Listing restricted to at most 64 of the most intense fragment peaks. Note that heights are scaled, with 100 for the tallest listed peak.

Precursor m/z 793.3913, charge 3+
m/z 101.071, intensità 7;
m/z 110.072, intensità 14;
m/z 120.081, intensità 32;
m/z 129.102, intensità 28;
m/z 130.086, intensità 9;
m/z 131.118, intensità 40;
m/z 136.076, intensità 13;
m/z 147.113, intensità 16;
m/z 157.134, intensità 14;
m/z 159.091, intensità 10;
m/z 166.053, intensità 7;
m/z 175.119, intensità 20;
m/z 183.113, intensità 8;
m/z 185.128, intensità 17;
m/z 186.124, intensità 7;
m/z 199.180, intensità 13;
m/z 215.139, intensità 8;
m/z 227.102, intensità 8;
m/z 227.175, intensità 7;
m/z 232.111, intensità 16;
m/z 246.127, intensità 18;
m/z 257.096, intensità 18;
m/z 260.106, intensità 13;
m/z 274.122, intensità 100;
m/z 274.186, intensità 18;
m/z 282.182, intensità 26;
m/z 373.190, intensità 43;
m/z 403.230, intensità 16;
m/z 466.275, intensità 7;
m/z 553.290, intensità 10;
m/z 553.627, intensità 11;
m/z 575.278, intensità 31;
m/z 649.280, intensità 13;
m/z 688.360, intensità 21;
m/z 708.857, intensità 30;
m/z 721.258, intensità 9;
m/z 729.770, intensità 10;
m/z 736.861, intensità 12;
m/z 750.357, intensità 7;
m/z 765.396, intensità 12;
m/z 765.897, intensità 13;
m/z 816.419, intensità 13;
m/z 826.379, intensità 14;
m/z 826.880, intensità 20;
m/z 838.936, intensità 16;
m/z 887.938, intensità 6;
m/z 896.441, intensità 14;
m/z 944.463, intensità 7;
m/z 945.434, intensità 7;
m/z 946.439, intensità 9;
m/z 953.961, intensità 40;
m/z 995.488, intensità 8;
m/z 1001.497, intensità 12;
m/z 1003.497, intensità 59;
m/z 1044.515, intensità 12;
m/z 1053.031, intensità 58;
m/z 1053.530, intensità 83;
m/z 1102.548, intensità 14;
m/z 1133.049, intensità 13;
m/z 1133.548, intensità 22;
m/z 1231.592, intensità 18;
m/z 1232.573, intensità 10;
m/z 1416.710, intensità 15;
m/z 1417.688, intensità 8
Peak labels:
immonium Q: 101.071
immonium F: 120.081
y1: 175.119
int(GK): 186.124
int(C(+57.02)V-28): 232.111
a2: 246.127
int(C(+57.02)V): 260.106
b2: 274.122
y2: 274.186
b3: 373.190
y3: 403.230
y5: 575.278
y6: 688.360
y13^2: 708.857
y14^2: 765.396
y14^2 13C: 765.897
y7: 816.419
y15^2: 838.936
y16-17^2: 887.938
y16^2: 896.441
y17^2: 953.961
y9: 1001.497
y18^2: 1003.497
y19-17^2: 1044.515
y19^2: 1053.031
y19^2 13C: 1053.530
y10: 1102.548
y20^2: 1133.049
y20^2 13C: 1133.548
y11: 1231.592
y13: 1416.710
Assignment: IC(+57.02)VVDDFLGKETGQQIGDEVR [confident, 99%]
Modifications: carbamidomethylation on C2 | Chemical formula: C101H164N28O36S | Theoretical neutral mass: 2377.1584 Da | Mass error: -2.6 ppm | Explained intensity: 65% | Cleavages seen: 17 of 20 | From protein: Egl nine homolog 1 (EGLN1, Q9GZT9) | Protein positions: 207-227 | Organism: Homo sapiens | Residues the ladder does not order: G9-K10, G13-Q14, G17-D18

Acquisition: Sample source (organism): Homo sapiens. Sample conditions: strain: HEK293T; medium: DMEM with 10% fetal calf serum and 2 mM glutamine; method: Q Exactive, HCD, label-free. Frag. method: HCD.